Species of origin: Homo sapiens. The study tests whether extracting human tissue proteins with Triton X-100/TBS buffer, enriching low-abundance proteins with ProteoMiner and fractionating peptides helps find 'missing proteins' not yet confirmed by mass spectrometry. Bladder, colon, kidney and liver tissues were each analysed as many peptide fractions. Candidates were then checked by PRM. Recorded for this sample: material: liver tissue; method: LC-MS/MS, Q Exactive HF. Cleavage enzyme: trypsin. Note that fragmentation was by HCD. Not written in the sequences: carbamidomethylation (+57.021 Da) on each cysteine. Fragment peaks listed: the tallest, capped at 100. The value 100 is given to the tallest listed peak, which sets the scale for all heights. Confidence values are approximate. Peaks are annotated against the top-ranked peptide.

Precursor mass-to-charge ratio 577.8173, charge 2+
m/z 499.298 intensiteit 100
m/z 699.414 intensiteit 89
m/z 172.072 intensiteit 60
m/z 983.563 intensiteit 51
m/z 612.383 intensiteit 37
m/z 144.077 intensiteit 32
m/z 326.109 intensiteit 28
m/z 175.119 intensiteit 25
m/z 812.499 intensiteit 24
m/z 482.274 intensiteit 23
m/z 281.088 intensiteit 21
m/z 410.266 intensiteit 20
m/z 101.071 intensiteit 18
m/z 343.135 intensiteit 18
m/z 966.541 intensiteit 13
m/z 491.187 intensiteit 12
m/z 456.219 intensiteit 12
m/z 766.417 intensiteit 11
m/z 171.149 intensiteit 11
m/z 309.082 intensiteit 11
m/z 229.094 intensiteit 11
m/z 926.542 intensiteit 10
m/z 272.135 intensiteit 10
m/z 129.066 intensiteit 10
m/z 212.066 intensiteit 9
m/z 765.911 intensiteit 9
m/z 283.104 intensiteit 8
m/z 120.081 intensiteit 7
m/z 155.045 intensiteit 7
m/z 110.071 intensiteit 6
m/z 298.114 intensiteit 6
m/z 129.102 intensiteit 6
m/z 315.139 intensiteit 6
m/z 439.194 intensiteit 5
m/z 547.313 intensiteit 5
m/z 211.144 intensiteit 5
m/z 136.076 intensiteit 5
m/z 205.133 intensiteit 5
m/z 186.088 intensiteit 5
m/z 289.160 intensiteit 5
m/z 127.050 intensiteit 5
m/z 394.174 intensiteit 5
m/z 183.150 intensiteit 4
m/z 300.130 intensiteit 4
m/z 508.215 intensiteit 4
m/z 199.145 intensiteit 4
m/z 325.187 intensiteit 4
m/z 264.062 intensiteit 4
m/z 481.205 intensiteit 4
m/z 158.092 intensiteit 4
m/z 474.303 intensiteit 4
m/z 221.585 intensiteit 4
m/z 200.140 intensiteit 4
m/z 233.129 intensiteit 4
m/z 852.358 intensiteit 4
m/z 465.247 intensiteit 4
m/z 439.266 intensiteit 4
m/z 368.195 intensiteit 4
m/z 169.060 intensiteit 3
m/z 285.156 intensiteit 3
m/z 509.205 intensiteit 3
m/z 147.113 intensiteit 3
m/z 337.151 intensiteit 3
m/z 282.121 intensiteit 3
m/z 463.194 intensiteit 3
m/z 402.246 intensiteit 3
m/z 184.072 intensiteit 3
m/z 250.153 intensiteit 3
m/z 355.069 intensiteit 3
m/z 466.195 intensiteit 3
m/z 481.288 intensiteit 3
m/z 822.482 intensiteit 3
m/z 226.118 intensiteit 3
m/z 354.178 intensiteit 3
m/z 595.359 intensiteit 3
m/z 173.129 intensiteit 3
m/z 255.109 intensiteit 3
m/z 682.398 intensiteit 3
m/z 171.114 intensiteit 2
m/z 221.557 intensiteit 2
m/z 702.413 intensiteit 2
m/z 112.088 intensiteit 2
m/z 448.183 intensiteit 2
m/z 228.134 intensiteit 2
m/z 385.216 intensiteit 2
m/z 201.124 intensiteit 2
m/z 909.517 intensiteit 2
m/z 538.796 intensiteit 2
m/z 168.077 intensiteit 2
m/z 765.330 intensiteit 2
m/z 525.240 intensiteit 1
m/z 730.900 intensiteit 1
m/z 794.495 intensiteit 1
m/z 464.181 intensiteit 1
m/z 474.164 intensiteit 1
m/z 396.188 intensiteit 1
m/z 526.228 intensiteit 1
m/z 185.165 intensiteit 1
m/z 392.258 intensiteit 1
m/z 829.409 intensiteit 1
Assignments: {"y1 +R": 175.119, "y2 +N": 289.160, "y3 +L": 402.246, "y4 +P": 499.298, "y5 +L": 612.383, "y6 +S": 699.414, "y7 +L": 812.499, "y8 +N": 926.542, "y9 +G": 983.563, "b1 +[+43.0058]-Q": 172.072, "b2 +G": 229.094, "b3 +N": 343.135, "b4 +L": 456.219, "y1-NH3": 158.092, "y2-NH3": 272.135, "y3-NH3": 385.216, "y4-H2O": 481.288, "y4-NH3": 482.274, "y5-NH3": 595.359, "y7-H2O": 794.495, "y8-NH3": 909.517, "y9-NH3": 966.541, "b2-NH3": 212.066, "b3-NH3": 326.109, "b4-NH3": 439.194, "b5-H2O": 525.240, "b5-NH3": 526.228, "a1": 144.077, "a3": 315.139, "internal-LS-CO": 173.129, "internal-LP-CO": 183.150, "internal-NL-CO": 200.140, "internal-LS": 201.124, "internal-LP": 211.144, "internal-NL": 228.134, "internal-GNL": 285.156, "internal-PLN": 325.187, "Imm-Q": 101.071, "Imm-R-NH3": 112.088}
Sequence: [+43.0058]-QGNLSLPLNR
Chance of being right: 99%
PTMs: carbamylation on the N-terminus
Elemental formula: C48H83N17O16
Share of listed intensity explained: 69%
Backbone bonds with an ion: 9 of 9
Taxon: Homo sapiens
Measured neutral mass: 1153.620 Da